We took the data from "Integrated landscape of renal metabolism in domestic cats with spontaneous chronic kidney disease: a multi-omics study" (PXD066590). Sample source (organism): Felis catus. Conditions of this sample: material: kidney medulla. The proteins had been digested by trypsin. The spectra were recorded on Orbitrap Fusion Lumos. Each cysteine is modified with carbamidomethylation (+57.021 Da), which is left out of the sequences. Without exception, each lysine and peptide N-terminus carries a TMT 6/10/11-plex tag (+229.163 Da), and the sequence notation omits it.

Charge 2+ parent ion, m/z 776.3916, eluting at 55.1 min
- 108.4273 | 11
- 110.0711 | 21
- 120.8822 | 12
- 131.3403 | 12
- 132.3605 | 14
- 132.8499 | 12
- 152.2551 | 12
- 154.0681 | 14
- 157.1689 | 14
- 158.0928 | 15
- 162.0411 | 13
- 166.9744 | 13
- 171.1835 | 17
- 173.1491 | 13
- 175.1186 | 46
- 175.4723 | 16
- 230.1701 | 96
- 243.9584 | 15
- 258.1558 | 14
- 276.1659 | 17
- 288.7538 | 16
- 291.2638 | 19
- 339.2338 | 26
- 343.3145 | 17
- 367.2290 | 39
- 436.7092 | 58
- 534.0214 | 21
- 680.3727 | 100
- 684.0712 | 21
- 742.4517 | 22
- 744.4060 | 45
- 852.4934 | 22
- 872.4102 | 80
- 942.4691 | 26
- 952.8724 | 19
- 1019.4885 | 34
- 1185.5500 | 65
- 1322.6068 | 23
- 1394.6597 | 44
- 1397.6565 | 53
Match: HNEFDFISGTR (confidence 0.99)
Monoisotopic mass: 1550.7680 Da
Backbone bonds with an ion: 5 of 10
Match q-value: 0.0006
Species: Felis catus
Measured neutral mass: 1550.769 Da
Residues whose order the peaks leave open: N2-E3, F4-D5, F6-G9
Fragment assignments:
| m/z | ion |
|---|---|
| 680.3727 | y6+ |
| 230.1701 | tag ion |
| 872.4102 | b5+ |
| 1185.5500 | y10+ |
| 436.7092 | b5++ |
| 175.1186 | y1+ |
| 367.2290 | b1+ |
| 339.2338 | a1+ |
| 942.4691 | y8+ |
| 110.0711 | H immonium |
| 276.1659 | y2+ |
| 158.0928 | y1-NH3+ |
| 258.1558 | y2-H2O+ |